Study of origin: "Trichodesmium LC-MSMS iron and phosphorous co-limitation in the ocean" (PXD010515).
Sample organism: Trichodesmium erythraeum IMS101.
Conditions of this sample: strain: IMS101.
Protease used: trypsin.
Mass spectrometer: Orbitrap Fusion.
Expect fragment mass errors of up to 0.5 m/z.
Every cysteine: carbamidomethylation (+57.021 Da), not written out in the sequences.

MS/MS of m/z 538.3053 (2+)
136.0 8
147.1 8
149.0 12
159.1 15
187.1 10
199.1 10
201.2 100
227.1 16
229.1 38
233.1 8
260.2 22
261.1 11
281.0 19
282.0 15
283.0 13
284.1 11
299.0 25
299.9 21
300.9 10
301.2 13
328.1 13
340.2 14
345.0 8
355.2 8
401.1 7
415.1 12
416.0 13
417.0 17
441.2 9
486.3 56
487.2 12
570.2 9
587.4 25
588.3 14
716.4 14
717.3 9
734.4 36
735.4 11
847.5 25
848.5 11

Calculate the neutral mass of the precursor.
Applying (m/z − 1.00728) × 2 yields 1074.596 Da.

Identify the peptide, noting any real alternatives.
DLLFTPEIK - 0.99

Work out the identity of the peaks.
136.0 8 unknown
147.1 8 y1
149.0 12 unknown
159.1 15 unknown
187.1 10 unknown
199.1 10 unknown
201.2 100 a2
227.1 16 unknown
229.1 38 b2
233.1 8 unknown
260.2 22 y2
261.1 11 unknown
281.0 19 unknown
282.0 15 unknown
283.0 13 unknown
284.1 11 unknown
299.0 25 unknown
299.9 21 unknown
300.9 10 unknown
301.2 13 unknown
328.1 13 unknown
340.2 14 unknown
345.0 8 unknown
355.2 8 unknown
401.1 7 unknown
415.1 12 unknown
416.0 13 unknown
417.0 17 unknown
441.2 9 unknown
486.3 56 y4
487.2 12 y4 iso1
570.2 9 unknown
587.4 25 y5
588.3 14 unknown
716.4 14 y6-H2O
717.3 9 unknown
734.4 36 y6
735.4 11 y6 iso1
847.5 25 y7
848.5 11 y7 iso1

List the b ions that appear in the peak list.
b2.

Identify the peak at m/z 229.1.
It is b2 at m/z 229.1: the first 2 residues (DL), charge 1+.